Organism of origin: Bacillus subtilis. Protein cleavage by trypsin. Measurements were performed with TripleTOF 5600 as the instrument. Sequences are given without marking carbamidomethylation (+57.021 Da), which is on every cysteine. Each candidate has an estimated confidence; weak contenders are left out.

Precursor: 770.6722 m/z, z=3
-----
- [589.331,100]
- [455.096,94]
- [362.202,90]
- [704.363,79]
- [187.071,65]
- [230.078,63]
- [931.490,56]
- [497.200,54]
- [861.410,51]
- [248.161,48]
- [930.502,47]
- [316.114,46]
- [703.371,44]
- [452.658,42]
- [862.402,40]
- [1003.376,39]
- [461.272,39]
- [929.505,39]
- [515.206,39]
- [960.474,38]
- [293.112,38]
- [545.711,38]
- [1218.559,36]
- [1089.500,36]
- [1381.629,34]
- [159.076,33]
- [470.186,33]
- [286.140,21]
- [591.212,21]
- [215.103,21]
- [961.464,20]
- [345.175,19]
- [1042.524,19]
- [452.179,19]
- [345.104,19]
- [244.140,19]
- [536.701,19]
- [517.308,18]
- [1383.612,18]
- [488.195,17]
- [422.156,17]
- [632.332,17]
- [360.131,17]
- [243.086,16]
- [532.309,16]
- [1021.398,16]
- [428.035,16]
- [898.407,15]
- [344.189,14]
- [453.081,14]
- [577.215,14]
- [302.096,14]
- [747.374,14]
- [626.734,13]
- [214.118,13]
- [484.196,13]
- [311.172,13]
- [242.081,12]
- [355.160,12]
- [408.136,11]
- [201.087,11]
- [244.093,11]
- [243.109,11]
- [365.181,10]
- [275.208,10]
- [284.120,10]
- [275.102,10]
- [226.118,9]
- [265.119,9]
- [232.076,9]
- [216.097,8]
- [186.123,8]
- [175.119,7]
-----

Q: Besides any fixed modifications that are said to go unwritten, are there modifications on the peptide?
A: No, none.

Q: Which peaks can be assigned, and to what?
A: 275.208 is y2 +KK | 517.308 is y4 +QN | 632.332 is y5 +D | 747.374 is y6 +D | 861.410 is y7 +N | 960.474 is y8 +V | 1089.500 is y9 +E | 1218.559 is y10 +E | 1381.629 is y11 +Y | 898.407 is y15++ | 187.071 is b2 +AD | 302.096 is b3 +D | 515.206 is b5 +NV | 365.181 is y6-H2O++ | 497.200 is b5-H2O | 159.076 is a2 | 286.140 is int VDA | 316.114 is int DAE | 345.104 is int DDN | 422.156 is int EYE

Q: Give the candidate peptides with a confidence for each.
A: ADDNVVDAEYEEVNDDQNKK
P(correct): 0.99

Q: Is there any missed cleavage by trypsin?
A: 1 (after K19).

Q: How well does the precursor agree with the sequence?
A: The m/z should be 770.6717 in theory, so the error is +0.7 ppm.